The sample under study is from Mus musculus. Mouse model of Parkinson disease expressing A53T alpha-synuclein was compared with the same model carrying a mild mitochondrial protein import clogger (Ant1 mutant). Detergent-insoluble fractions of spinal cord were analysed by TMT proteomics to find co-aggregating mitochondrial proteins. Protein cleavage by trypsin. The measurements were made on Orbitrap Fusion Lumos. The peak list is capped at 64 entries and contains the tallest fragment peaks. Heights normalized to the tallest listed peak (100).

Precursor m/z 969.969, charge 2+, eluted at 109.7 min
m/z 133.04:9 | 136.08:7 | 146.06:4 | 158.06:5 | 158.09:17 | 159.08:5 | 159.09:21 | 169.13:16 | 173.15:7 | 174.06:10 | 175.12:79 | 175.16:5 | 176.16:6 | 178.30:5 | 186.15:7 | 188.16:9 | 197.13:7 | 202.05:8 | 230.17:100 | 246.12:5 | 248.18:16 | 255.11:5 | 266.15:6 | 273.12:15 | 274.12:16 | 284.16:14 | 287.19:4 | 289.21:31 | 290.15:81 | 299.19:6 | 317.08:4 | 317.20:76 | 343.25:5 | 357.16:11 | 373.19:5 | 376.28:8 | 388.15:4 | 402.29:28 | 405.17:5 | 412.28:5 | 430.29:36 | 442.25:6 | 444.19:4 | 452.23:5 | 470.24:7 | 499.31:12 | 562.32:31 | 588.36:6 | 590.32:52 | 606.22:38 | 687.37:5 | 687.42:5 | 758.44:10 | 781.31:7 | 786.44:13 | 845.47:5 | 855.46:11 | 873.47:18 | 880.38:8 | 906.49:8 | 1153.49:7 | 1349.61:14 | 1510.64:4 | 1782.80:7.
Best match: [+229.1629]-SLC[+57.0215]PVSWVSAW[+31.9898]DDR
Estimated probability: 90%
Mods: a TMT 6/10/11-plex tag on the N-terminus, carbamidomethylation on C3 and dioxidation on W11
Elemental formula: C82[13C]4H128N21[15N]O27S
Matched intensity: 82%
Protein: Cytochrome c oxidase subunit 6B1 (Cox6b1, P56391)
Residues: 63-76
Protein's organism: Mus musculus
Peak identities: imm. C(cam) = 133.04, y1-NH3 = 158.09, internal-SA = 159.08, imm. W = 159.09, internal-PV-CO = 169.13, y1 = 175.12, internal-PV = 197.13, tag ion = 230.17, internal-PVS-H2O = 266.15, y2-NH3 = 273.12, internal-LC[+57.0215] = 274.12, internal-PVS = 284.16, a1 = 289.21, y2 = 290.15, b1 = 317.20, internal-C[+57.0215]PV = 357.16, internal-VSW = 373.19, y3-NH3 = 388.15, a2 = 402.29, y3 = 405.17, b2-H2O = 412.28, b2 = 430.29, internal-C[+57.0215]PVS = 444.19, internal-LC[+57.0215]PV = 470.24, a3 = 562.32, b3 = 590.32, y4-NH3 = 606.22, b4 = 687.37, a5 = 758.44, y6 = 781.31, b5 = 786.44, a6 = 845.47, b6-H2O = 855.46, b6 = 873.47, y7 = 880.38, y9 = 1153.49, y11 = 1349.61